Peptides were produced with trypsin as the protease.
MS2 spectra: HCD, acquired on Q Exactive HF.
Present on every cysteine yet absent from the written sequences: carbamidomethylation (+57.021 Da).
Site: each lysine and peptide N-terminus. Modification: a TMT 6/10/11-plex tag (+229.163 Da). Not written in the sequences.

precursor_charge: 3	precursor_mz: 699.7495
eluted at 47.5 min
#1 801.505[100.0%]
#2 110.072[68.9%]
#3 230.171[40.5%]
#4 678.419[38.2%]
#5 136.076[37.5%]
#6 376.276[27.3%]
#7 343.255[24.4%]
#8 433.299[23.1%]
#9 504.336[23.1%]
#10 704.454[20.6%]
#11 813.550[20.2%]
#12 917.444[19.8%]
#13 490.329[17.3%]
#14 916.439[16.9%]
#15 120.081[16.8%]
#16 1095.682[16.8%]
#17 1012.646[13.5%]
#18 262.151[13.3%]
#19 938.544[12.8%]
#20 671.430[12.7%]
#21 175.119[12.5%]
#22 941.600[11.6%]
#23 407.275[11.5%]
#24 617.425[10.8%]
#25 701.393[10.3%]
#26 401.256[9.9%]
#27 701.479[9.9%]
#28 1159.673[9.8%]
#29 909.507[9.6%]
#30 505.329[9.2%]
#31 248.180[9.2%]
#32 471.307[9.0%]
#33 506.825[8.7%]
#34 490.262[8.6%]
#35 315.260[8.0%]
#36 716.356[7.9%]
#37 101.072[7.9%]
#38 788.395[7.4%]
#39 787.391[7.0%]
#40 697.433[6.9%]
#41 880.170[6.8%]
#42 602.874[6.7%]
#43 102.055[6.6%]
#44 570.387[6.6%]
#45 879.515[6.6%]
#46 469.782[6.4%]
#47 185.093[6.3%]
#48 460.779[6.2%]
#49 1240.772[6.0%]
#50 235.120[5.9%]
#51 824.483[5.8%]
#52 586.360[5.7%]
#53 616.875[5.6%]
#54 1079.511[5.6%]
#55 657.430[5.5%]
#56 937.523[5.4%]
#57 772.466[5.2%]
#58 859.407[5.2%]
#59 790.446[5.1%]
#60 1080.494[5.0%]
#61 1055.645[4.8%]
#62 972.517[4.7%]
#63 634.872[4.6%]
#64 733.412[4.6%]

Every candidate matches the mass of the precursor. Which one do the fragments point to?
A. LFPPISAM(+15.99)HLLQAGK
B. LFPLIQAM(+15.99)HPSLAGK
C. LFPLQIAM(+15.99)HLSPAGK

B, sequence LFPLIQAM(+15.99)HPSLAGK.

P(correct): 0.99
Peak annotations: 801.51 = y6, 110.07 = H immonium, 230.17 = tag ion, 678.42 = precursor-CH4SO+++, 376.28 = y1, 343.26 = b1, 433.30 = y2, 504.34 = y3, 704.45 = y5, 813.55 = b5, 490.33 = b2, 120.08 = F immonium, 1095.68 = b8-CH4SO, 1012.65 = b7, 938.54 = y7, 941.60 = b6, 617.43 = y4, 401.26 = y6++, 1159.67 = b8, 315.26 = a1, 101.07 = Q immonium, 469.78 = y7++, 185.09 = int PS, 460.78 = y7-H2O++, 235.12 = int HP